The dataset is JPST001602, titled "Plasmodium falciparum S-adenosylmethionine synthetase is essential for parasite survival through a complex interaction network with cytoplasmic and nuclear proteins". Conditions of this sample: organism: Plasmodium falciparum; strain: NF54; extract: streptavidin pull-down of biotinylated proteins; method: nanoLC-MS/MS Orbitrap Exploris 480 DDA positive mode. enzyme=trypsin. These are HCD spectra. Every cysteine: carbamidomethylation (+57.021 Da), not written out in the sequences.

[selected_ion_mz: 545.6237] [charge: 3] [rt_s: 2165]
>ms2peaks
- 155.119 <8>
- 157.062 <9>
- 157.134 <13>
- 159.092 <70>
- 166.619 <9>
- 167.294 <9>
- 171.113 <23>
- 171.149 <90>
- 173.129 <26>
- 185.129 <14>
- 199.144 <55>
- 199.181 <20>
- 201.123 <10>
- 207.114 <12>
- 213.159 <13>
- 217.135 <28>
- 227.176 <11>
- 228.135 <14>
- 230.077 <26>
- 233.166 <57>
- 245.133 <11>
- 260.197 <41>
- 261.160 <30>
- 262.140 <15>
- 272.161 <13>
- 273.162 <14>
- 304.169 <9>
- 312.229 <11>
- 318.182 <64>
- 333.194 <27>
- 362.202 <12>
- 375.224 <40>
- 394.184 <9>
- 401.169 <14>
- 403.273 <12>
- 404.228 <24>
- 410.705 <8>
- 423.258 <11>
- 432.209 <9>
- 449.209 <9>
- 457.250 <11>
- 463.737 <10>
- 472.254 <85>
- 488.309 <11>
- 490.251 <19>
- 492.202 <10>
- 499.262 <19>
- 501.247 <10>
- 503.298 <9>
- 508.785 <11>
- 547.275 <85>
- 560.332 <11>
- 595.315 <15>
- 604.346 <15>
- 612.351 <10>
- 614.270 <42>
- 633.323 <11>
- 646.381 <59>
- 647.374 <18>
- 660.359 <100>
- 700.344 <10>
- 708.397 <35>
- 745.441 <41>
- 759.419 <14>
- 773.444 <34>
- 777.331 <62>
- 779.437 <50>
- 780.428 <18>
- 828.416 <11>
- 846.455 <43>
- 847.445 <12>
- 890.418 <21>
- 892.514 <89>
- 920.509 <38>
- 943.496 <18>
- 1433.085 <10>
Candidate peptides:
  GAHGYGAYLVSAILDK 0.90
Modified residues: none
Monoisotopic mass: 1633.8464 Da
Precursor mass error: +1.7 ppm
Intensity explained: 15%
Cleavages seen: 8 of 15
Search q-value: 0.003
Order not fixed by the main ion series: G1-H3, G4-A7, S11-A12, D15-K16
Peaks accounted for: y2 262.14, y3 375.22, y13(3+) 457.25, y4 488.31, b7 614.27, y6 646.38, y7 745.44, b8 777.33, b9 890.42
Probable co-eluting peptide: VVLALGDYLK (2+, m/z 545.83): b2 199.14, y2 260.20, b3 312.23, y3 423.26, y6 708.40, y8 892.51